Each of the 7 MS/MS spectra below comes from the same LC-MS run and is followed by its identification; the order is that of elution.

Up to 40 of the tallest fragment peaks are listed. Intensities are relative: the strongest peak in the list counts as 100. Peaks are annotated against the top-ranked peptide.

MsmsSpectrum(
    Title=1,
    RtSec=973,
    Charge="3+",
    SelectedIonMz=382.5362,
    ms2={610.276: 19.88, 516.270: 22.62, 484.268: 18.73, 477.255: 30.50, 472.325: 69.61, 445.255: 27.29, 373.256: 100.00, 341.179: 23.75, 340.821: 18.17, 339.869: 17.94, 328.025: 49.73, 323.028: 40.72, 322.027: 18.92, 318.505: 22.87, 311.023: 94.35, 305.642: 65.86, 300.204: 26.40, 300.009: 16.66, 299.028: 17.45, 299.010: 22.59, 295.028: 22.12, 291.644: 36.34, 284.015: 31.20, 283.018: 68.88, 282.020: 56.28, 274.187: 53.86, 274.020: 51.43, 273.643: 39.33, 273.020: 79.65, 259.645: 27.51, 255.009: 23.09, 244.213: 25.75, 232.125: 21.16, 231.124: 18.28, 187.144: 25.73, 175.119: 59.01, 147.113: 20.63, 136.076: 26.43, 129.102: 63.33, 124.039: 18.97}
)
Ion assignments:
175.119 → y1 +R
274.187 → y2 +V
373.256 → y3 +V
472.325 → y4 +V
610.276 → b6-CH4SO
Suggested sequence: KHGM[+15.9949]GM[+15.9949]VVVR
Certainty: 90%

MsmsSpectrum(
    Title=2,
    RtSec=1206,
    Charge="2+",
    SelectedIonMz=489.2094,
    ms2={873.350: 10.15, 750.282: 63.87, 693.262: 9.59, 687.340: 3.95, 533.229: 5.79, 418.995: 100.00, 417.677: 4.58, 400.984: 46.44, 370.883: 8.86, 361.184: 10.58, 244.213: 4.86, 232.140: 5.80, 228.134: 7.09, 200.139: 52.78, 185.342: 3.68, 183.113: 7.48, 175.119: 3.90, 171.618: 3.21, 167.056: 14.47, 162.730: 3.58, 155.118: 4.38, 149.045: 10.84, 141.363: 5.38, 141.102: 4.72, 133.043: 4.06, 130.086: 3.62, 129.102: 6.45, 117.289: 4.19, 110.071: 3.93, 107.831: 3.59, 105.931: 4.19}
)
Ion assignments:
175.119 → y1 +R
232.140 → y2 +G
361.184 → y3 +E
533.229 → y5 +GD
693.262 → y6 +C[+57.0215]
750.282 → y7 +G
228.134 → b2 +NI
200.139 → a2
133.043 → immonium C(cam)
Suggested sequence: NIGC[+57.0215]GDEGR
Certainty: 99%

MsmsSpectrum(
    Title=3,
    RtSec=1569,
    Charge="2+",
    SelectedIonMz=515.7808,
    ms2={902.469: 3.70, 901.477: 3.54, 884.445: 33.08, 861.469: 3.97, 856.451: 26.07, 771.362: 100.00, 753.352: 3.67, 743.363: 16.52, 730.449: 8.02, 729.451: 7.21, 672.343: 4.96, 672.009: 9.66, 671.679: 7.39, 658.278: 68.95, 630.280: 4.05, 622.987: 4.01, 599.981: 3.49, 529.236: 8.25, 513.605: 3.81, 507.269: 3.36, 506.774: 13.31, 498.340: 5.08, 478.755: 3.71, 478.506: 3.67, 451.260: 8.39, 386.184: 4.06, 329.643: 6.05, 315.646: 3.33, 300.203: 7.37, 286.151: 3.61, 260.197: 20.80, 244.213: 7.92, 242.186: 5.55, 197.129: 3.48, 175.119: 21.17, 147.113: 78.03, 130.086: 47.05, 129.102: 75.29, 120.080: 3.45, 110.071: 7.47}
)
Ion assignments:
147.113 → y1 +K
260.197 → y2 +I
451.260 → y7++
286.151 → b2 +ER
529.236 → b4 +NE
658.278 → b5 +E
329.643 → b5++
771.362 → b6 +L
386.184 → b6++
884.445 → b7 +I
129.102 → y1-H2O
130.086 → y1-NH3
242.186 → y2-H2O
753.352 → b6-H2O
630.280 → a5
743.363 → a6
856.451 → a7
506.774 → precursor-H2O++
507.269 → precursor-NH3++
Suggested sequence: ERNEELIK
Certainty: 98%

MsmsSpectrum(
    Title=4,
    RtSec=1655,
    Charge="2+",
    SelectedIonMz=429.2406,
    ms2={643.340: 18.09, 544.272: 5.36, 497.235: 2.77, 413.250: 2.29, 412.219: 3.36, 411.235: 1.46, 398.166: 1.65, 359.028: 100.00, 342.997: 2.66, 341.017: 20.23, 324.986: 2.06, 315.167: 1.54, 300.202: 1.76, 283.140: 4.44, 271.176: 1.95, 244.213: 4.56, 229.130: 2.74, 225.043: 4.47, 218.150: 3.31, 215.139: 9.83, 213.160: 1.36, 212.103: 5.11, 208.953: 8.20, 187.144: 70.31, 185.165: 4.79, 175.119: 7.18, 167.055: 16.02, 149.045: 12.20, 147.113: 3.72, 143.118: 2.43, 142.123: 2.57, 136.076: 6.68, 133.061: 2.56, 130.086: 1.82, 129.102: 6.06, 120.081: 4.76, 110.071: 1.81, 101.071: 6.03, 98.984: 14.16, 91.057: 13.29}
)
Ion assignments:
147.113 → y1 +K
218.150 → y2 +A
544.272 → y5 +DPN
643.340 → y6 +V
215.139 → b2 +TI
129.102 → y1-H2O
130.086 → y1-NH3
315.167 → y3-NH3
411.235 → y4-H2O
412.219 → y4-NH3
187.144 → a2
283.140 → int(PNA)
398.166 → int(DPNA)
Suggested sequence: TIVDPNAK
Certainty: 99%

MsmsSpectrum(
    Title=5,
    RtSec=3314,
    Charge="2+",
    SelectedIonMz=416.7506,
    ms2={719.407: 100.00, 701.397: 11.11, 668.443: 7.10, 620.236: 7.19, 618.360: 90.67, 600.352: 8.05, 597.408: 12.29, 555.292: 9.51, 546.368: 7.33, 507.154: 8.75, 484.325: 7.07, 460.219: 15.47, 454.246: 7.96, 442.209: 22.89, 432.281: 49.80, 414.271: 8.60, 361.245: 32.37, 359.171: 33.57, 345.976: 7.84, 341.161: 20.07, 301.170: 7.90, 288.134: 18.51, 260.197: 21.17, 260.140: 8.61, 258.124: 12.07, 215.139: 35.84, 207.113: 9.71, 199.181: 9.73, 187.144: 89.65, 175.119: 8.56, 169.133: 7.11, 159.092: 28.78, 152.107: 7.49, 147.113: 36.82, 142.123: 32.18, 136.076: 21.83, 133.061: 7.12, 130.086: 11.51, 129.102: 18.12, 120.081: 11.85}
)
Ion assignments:
147.113 → y1 +K
260.197 → y2 +I
361.245 → y3 +T
432.281 → y4 +A
618.360 → y5 +W
719.407 → y6 +T
215.139 → b2 +IT
129.102 → y1-H2O
130.086 → y1-NH3
414.271 → y4-H2O
600.352 → y5-H2O
301.170 → y5-NH3++
701.397 → y6-H2O
454.246 → b4-H2O
555.292 → b5-H2O
187.144 → a2
258.124 → int(WA)
260.140 → int(TW-CO)
288.134 → int(TW)
341.161 → int(TWA-H2O)
359.171 → int(TWA)
460.219 → int(TWAT)
159.092 → immonium W
Suggested sequence: ITWATIK
Certainty: 99%

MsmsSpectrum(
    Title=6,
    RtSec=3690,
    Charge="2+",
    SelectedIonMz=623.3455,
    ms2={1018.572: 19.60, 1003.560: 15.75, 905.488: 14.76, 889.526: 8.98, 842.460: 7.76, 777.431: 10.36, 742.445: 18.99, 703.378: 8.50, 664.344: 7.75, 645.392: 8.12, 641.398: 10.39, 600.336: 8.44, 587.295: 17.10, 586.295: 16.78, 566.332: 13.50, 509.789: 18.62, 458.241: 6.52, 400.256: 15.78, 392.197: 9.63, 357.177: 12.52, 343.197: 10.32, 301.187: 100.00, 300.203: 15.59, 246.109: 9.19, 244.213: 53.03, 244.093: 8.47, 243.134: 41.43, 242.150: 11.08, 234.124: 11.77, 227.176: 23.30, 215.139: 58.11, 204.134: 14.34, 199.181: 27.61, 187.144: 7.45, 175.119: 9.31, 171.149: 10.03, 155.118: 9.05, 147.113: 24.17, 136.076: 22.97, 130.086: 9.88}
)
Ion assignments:
147.113 → y1 +K
204.134 → y2 +G
301.187 → y3 +P
400.256 → y4 +V
641.398 → y6 +LQ
742.445 → y7 +T
1003.560 → y9 +NF
243.134 → b2 +IE
357.177 → b3 +N
130.086 → y1-NH3
215.139 → a2
242.150 → int(LQ)
244.093 → int(EN)
343.197 → int(TLQ)
Suggested sequence: IENFTLQVPGK
Certainty: 99%

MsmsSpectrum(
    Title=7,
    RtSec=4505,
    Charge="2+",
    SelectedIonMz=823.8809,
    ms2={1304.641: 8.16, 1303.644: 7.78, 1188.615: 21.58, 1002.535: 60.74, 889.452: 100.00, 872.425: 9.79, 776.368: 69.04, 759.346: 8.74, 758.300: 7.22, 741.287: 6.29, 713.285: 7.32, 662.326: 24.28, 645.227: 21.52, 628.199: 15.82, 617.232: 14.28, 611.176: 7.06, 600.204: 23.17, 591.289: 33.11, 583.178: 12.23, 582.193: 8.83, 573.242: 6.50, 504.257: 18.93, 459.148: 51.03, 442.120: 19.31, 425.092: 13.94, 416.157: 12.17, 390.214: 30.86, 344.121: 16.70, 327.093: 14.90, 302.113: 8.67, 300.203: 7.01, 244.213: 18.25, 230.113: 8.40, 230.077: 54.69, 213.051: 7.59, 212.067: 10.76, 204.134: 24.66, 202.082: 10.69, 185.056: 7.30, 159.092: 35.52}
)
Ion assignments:
204.134 → y2 +GK
390.214 → y3 +W
504.257 → y4 +N
591.289 → y5 +S
662.326 → y6 +A
776.368 → y7 +N
889.452 → y8 +I
1002.535 → y9 +I
1188.615 → y10 +W
1303.644 → y11 +D
230.077 → b2 +DN
344.121 → b3 +N
459.148 → b4 +D
645.227 → b5 +W
759.346 → y7-NH3
872.425 → y8-NH3
212.067 → b2-H2O
213.051 → b2-NH3
327.093 → b3-NH3
442.120 → b4-NH3
628.199 → b5-NH3
741.287 → b6-NH3
202.082 → a2
617.232 → a5
302.113 → int(DW)
416.157 → int(NDW)
159.092 → immonium W
1304.641 → y11 isotope
Suggested sequence: DNNDWIINASNWGK
Certainty: 99%

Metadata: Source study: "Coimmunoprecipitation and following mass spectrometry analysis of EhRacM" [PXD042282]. organism=Entamoeba histolytica HM-1:IMSS. Experimental condition: strain: HM-1:IMSS; material: trophozoites; genotype: HA-EhRacM overexpression; treatment: DSP crosslinking; medium: BIS medium; extract: anti-HA co-immunoprecipitation eluate. The sample was digested using trypsin. Acquisition instrument: Orbitrap Fusion Lumos.